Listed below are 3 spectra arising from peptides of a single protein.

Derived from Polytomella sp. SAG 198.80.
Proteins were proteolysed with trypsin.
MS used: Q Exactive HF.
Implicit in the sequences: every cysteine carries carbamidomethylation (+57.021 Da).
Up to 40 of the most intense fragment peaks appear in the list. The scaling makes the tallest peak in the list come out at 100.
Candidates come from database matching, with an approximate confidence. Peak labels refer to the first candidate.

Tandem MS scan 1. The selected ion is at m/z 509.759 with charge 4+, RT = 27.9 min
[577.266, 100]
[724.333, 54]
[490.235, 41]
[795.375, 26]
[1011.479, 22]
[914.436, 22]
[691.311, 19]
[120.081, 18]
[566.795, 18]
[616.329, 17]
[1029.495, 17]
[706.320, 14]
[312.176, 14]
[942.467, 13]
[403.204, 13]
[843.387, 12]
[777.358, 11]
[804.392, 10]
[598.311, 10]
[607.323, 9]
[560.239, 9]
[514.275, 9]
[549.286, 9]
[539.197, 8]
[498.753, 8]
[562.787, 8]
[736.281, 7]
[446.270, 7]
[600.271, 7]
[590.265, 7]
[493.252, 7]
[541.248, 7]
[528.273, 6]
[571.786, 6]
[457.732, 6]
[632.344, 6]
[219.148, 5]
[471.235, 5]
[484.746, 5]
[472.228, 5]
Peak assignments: 120.081 (F immonium), 219.148 (a2), 403.204 (y3), 472.228 (y4-H2O), 490.235 (y4), 528.273 (b9^2+), 560.239 (y5-NH3), 562.787 (b10-H2O^2+), 571.786 (b10^2+), 577.266 (y5), 600.271 (b5), 706.320 (y6-H2O), 724.333 (y6), 777.358 (y7-H2O), 795.375 (y7), 843.387 (b7), 942.467 (b8)
Proposed peptide: FVDHTKDVLSVAFSSNNR - confident, 99%

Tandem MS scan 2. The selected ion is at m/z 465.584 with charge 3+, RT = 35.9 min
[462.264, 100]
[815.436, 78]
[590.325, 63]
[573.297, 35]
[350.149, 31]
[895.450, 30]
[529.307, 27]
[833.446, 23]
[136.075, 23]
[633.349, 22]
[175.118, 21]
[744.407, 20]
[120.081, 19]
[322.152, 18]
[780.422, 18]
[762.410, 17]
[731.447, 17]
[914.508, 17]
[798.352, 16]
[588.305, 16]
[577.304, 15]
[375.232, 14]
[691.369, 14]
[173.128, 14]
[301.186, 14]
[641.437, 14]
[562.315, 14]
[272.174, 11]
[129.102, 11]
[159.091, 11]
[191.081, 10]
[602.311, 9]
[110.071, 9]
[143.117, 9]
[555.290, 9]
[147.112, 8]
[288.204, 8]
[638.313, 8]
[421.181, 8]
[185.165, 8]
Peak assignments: 136.075 (Y immonium), 159.091 (W immonium), 175.118 (y1), 288.204 (y2), 322.152 (a2), 350.149 (b2), 375.232 (y3), 462.264 (y4), 573.297 (y5-NH3), 590.325 (y5), 633.349 (b5), 691.369 (y6), 744.407 (y7-H2O), 762.410 (y7), 815.436 (y8-H2O), 833.446 (y8), 914.508 (y9-H2O)
Proposed peptide: YWLVAATQSSIR - confident, 99%

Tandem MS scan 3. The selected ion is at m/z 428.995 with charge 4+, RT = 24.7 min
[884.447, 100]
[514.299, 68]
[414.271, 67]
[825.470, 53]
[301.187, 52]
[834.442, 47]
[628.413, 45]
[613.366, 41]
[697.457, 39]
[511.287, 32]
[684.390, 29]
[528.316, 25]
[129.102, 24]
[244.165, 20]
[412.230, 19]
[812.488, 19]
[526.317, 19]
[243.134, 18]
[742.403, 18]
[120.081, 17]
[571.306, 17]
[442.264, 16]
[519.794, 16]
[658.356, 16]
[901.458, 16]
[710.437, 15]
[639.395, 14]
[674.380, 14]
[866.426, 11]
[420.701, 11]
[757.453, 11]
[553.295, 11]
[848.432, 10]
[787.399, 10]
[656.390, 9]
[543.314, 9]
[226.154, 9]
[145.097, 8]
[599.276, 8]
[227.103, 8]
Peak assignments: 120.081 (F immonium), 129.102 (y1-H2O), 226.154 (y2-H2O), 227.103 (internal PE), 243.134 (internal EL), 244.165 (y2), 301.187 (y3), 414.271 (y4), 442.264 (b4), 511.287 (y5-NH3), 519.794 (b9^2+), 528.316 (y5), 543.314 (a5), 553.295 (b5-H2O), 571.306 (b5), 658.356 (y6-NH3), 684.390 (b6), 787.399 (y7-NH3), 812.488 (b7), 884.447 (y8-NH3)
Proposed peptide: KVVDELKPEFNLGPK - confident, 99%

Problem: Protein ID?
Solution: Guanine nucleotide-binding protein subunit beta-like protein (PPAR00522_LOCUS1000, A0A7S0UK89, Polytomella parva).

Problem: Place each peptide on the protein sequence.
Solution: FVDHTKDVLSVAFSSNNR (102-119), YWLVAATQSSIR (248-259), KVVDELKPEFNLGPK (267-281).

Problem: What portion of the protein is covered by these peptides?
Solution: The sequence coverage is 45 of 318 residues, equal to 14%.